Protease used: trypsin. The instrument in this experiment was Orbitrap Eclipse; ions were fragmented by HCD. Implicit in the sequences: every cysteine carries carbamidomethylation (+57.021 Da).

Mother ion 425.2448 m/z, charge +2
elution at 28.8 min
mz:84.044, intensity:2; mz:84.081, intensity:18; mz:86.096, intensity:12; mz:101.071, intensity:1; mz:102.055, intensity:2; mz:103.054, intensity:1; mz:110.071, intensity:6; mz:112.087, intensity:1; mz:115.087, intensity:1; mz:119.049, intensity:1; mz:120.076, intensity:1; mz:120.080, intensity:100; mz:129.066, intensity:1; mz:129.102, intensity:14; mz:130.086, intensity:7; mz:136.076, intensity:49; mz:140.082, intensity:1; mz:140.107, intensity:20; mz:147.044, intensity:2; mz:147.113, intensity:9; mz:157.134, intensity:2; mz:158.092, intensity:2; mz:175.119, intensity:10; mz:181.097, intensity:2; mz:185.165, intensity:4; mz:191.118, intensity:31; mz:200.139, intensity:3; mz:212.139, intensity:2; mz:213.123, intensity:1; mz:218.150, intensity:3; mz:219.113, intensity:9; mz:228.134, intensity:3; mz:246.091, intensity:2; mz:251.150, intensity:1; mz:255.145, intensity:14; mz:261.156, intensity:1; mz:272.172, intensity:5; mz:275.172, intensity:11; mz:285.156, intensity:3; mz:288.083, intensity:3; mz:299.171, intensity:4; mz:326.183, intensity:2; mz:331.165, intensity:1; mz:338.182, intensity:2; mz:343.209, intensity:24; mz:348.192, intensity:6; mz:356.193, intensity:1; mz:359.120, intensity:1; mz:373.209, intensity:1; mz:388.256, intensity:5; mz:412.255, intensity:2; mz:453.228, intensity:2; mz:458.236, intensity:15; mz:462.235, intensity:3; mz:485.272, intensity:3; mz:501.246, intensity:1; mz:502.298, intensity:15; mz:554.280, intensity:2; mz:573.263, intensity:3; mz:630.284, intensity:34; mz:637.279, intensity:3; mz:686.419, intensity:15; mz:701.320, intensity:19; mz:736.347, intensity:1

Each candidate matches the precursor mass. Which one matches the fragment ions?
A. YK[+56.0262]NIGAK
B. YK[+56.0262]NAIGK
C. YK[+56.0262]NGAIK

A
Matching b and y ions: 8 for A, 6 for B and 6 for C.

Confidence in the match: 90%
Fragment assignments:
- imm(K-NH3), 84.081
- imm(L/I), 86.096
- y1-H2O, 129.102
- y1-NH3, 130.086
- imm(Y), 136.076
- y1, 147.113
- y2-H2O, 200.139
- y2, 218.150
- y3, 275.172
- internal-NIG, 285.156
- b2-NH3, 331.165
- b2, 348.192
- internal-NIGA, 356.193
- y4, 388.256
- internal-K[+56.0262]NI, 412.255
- b3, 462.235
- y5-NH3, 485.272
- y5, 502.298
- y6, 686.419